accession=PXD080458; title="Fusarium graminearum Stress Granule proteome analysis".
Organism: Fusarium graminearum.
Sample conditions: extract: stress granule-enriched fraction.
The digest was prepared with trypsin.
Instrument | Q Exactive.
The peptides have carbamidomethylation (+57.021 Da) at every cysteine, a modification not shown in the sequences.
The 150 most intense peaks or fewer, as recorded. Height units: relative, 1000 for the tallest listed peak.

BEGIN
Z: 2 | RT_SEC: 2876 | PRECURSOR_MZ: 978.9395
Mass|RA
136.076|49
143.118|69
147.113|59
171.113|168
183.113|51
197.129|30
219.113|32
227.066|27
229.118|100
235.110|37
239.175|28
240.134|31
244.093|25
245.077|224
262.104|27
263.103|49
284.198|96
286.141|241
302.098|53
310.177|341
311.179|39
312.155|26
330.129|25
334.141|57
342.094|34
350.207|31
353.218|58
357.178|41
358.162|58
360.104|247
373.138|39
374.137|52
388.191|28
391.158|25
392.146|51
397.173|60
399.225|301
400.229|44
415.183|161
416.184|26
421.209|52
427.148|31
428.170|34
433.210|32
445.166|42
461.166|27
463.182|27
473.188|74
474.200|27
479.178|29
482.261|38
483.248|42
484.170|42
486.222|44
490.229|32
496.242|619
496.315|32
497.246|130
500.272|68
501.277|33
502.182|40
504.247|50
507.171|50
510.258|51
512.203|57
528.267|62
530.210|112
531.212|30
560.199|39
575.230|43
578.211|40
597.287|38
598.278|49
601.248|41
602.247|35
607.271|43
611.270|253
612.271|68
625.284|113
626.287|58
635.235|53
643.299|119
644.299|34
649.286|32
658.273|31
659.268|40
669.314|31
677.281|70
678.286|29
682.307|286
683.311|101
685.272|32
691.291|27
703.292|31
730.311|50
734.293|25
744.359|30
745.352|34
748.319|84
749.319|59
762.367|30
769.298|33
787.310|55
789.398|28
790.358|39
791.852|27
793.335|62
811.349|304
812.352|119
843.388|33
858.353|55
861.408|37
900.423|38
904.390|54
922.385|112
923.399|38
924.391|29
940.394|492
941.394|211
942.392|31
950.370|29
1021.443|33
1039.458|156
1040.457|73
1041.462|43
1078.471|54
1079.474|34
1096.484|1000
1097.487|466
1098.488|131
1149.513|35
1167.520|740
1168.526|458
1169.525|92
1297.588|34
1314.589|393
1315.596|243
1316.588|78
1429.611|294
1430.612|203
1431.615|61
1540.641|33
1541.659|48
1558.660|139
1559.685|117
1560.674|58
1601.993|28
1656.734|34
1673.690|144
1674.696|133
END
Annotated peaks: y1 +K 147.11, y2 +Y 310.18, y4 +GE 496.24, y5 +D 611.27, y6 +A 682.31, y7 +E 811.35, y8 +E 940.39, y9 +V 1039.46, y10 +G 1096.48, y11 +A 1167.52, y12 +F 1314.59, y13 +D 1429.61, y14 +E 1558.66, y15 +D 1673.69, b2 +LG 171.11, b3 +L 284.20, b4 +D 399.23, b5 +E 528.27, b6 +D 643.30, b7 +F 790.36, b8 +A 861.41, y3-18 421.21, y7-18 793.34, y9-18 1021.44, y10-18 1078.47, y11-18 1149.51, y12-17^2 649.29, y14-18 1540.64, b5-18 510.26, b6-18 625.28, b8-18 843.39, a2 143.12, a5 500.27, a7 762.37, int FA 219.11, int DE-18 227.07, int LD 229.12, int DF-28 235.11, int ADG 244.09, int DE 245.08, int DF 263.10, int GLD 286.14, int DGE 302.10, int EEA 330.13, int DFA 334.14, int DED-18 342.09, int AGVE 357.18, int LDE 358.16, int DED 360.10, int EADG 373.14, int EDF-18 374.14, int EDF 392.15, int GLDE 415.18, int EDFA 463.18, int LDED 473.19, int DEDF 507.17, imm. Y 136.08, y2 iso1 311.18, b4 iso1 400.23, int GLDE iso1 416.18, y4 iso1 497.25, a5 iso1 501.28, y5 iso1 612.27, b6-18 iso1 626.29, b6 iso1 644.30, y6 iso1 683.31, y7 iso1 812.35, y8 iso1 941.39, y8 iso2 942.39, y9 iso1 1040.46, y9 iso2 1041.46, y10-18 iso1 1079.47, y10 iso1 1097.49, y10 iso2 1098.49, y11 iso1 1168.53, y11 iso2 1169.53, y12 iso1 1315.60, y13 iso1 1430.61, y13 iso2 1431.62, y15 iso1 1674.70
Peptide candidates:
1) LGLDEDFAGVEEADGEYK: 0.98
PTMs: none
Monoisotopic mass: 1955.8636 Da
Mass error: +0.4 ppm
Matched intensity: 79%
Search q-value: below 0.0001
Protein: Large ribosomal subunit protein uL18 C-terminal eukaryotes domain-containing protein (FUG_LOCUS178998, A0A2H3GVD0)
Neutral mass: 1955.864 Da